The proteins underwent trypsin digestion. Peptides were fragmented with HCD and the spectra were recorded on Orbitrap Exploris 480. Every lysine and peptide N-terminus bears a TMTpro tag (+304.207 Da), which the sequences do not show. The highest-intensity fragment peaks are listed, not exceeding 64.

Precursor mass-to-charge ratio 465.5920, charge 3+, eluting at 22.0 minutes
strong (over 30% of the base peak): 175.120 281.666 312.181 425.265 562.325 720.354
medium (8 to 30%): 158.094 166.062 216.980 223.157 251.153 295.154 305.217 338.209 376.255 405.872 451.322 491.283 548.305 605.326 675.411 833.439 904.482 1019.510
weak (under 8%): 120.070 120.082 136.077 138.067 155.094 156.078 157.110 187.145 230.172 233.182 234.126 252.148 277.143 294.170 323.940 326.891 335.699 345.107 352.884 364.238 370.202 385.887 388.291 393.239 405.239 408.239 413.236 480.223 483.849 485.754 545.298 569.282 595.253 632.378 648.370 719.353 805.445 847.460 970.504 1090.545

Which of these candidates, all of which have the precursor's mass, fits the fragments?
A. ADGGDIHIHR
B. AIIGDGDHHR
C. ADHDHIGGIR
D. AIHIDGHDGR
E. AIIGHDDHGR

ADGGDIHIHR (A). Ion types: b and y; matched: 18 for A, 4 for B, 5 for C, 3 for D and 3 for E.

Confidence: 99%
Ions assigned: 157.110 (y1-H2O), 158.094 (y1-NH3), 175.120 (y1), 223.157 (int IH-CO), 251.153 (int IH), 281.666 (y4^2+), 294.170 (y2-H2O), 295.154 (y2-NH3), 305.217 (cleaved tag), 312.181 (y2), 338.209 (y5^2+), 345.107 (int DGGD), 364.238 (int IHI), 376.255 (b1), 408.239 (y3-NH3), 425.265 (y3), 485.754 (b7^2+), 491.283 (b2), 545.298 (y4-NH3), 548.305 (b3), 562.325 (y4), 605.326 (b4), 675.411 (y5), 720.354 (b5), 805.445 (a6), 833.439 (b6), 847.460 (y7), 904.482 (y8), 970.504 (b7), 1019.510 (y9)